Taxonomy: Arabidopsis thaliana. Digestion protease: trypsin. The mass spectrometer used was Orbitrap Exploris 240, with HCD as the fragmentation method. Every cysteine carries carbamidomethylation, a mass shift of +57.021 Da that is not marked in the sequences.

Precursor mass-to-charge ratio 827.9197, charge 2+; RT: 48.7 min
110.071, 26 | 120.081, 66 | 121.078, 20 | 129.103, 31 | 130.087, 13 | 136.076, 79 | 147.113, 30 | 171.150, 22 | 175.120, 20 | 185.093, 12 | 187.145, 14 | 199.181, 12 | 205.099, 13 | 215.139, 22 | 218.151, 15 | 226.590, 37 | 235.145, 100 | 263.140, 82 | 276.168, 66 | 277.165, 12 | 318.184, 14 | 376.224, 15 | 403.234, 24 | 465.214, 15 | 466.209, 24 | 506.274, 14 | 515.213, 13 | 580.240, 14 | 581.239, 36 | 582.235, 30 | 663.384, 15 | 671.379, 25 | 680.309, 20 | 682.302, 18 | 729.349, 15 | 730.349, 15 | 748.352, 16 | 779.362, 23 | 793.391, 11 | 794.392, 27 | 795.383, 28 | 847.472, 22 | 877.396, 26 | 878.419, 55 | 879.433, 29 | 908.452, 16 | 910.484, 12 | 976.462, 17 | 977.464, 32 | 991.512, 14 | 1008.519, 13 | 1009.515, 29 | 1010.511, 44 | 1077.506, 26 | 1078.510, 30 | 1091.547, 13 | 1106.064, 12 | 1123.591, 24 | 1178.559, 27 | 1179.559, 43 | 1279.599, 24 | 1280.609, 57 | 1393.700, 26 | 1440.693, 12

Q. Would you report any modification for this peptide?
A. No modification to report.

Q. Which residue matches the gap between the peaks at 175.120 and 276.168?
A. That is a gap of 101.048, so it matches threonine (T) (residue mass 101.048).

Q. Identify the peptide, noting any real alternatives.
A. VYLTTTVEEDLDTR (99%)

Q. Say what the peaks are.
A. 136.076 = imm Y, 175.120 = y1, 235.145 = a2, 263.140 = b2, 276.168 = y2, 376.224 = b3, 748.352 = y6, 877.396 = y7, 976.462 = y8, 1077.506 = y9, 1078.510 = y9 isotope, 1178.559 = y10, 1279.599 = y11

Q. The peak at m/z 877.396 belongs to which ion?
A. Ion y7 is the peak at m/z 877.396: the last 7 residues (EEDLDTR), charge 1+.